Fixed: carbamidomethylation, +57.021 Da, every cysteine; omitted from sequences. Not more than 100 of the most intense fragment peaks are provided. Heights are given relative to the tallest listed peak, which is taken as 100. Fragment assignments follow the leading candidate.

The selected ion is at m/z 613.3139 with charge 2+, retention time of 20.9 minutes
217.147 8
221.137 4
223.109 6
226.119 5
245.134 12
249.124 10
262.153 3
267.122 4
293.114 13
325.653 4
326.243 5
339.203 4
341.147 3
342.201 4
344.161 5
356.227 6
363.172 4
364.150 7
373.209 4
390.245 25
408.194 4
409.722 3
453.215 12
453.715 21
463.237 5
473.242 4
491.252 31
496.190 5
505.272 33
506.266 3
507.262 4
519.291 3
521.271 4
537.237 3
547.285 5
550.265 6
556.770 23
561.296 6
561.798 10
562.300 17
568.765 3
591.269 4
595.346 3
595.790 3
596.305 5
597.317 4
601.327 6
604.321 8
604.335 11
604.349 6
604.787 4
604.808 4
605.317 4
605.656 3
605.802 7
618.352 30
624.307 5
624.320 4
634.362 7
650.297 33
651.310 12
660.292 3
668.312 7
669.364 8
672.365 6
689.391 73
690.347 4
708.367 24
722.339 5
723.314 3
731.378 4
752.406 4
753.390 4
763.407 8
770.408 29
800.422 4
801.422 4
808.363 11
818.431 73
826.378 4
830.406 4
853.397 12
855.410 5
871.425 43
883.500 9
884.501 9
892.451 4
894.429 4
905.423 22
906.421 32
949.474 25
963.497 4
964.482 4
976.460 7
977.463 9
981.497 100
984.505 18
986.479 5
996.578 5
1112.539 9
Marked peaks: 390.245 is y3; 505.272 is y4; 618.352 is y5; 689.391 is y6; 818.431 is y7; 409.722 is y7 2+; 981.497 is y8; 491.252 is y8 2+; 1112.539 is y9; 556.770 is y9 2+; 245.134 is b2; 408.194 is b3; 537.237 is b4; 601.327 is y5-NH3; 672.365 is y6-NH3; 800.422 is y7-H2O; 293.114 is internal YE; 364.150 is internal YEA; 801.422 is y7-H2O M+1
Top hit: LMYEALDSRK
Probability correct: 0.99
Could also be: none
Monoisotopic mass: 1224.6173 Da | Matched intensity: 41% | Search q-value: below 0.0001 | Residues whose order the peaks leave open: S8-K10

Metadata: The sample was obtained from Flavobacterium sp. F52. The sample: strain: DSM2064 (UW101); material: whole cells; medium: minimal A medium with glucose. Digestion protease: trypsin. Which instrument? Orbitrap Fusion.